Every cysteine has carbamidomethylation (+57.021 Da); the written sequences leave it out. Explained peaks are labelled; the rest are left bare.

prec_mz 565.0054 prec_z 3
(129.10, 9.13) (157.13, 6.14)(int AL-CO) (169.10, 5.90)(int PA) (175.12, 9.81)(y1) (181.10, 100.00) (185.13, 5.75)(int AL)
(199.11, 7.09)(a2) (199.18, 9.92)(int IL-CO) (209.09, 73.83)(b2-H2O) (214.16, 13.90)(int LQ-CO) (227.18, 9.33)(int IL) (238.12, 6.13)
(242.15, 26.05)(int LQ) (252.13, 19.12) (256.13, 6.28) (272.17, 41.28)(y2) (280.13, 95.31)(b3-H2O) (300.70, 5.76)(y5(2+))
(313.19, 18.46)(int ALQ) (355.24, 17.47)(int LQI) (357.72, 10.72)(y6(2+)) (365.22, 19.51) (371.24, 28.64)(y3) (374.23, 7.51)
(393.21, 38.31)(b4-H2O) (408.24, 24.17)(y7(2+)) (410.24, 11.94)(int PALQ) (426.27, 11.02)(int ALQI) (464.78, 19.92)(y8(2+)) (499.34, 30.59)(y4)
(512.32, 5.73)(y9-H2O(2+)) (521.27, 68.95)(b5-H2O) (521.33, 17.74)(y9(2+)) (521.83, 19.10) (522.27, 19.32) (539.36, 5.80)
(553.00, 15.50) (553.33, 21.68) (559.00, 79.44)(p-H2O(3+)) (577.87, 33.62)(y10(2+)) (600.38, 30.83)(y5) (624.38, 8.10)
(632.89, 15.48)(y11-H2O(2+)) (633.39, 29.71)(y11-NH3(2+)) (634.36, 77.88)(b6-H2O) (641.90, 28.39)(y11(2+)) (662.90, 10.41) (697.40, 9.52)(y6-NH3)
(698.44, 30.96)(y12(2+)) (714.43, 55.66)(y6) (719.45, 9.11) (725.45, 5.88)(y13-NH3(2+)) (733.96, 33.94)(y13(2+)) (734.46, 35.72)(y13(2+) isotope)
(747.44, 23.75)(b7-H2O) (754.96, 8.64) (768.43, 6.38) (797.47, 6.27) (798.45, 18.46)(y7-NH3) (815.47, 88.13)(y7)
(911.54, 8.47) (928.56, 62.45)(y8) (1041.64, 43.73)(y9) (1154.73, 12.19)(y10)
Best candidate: (ac)-SPALQILLTNTKVPR (confidence 99%)
Precursor mass error: +0.6 ppm
Backbone bonds with an ion: 13 of 14

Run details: Sample from Homo sapiens. Peptides were produced with trypsin as the protease. Note that fragmentation was by HCD.